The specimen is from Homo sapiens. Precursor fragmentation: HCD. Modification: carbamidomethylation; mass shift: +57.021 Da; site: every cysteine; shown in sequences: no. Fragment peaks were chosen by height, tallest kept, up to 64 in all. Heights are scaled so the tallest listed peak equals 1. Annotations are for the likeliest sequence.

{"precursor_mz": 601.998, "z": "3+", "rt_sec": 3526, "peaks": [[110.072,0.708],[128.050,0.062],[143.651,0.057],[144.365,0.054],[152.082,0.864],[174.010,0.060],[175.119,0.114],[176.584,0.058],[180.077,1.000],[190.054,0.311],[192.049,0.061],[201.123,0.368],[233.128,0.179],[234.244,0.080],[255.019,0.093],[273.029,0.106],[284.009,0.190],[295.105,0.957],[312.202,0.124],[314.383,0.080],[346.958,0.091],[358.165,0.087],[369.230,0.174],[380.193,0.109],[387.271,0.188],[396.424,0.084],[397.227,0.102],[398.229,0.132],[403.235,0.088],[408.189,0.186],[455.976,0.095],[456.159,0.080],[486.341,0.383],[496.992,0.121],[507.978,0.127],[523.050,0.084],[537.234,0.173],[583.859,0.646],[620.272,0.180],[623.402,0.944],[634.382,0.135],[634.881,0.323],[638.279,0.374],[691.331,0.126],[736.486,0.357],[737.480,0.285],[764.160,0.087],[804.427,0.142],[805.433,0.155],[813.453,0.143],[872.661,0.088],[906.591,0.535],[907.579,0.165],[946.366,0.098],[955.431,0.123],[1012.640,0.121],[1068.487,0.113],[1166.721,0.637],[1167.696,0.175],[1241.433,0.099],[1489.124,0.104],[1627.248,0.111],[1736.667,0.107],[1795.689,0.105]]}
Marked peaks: 175.119: y1, 387.271: y3, 486.341: y4, 623.402: y5, 312.202: y5 2+, 736.486: y6, 906.591: y8, 1166.721: y10, 583.859: y10 2+, 634.382: y11 2+, 180.077: b1, 295.105: b2, 408.189: b3, 537.234: b4, 638.279: b5, 955.431: b8, 1068.487: b9, 620.272: b5-H2O, 152.082: a1, 380.193: a3, 358.165: internal DIE, 110.072: imm(H)
Proposed sequence: (+42.01)-HDIETPYGLLHVVIR
Reliability: 99%
Close rivals: none found
PTMs: acetylation on the N-terminus | Calculated mass: 1802.9679 Da | Neutral mass: 1802.972 Da | Order not fixed by the main ion series: P6-Y7, V13-I14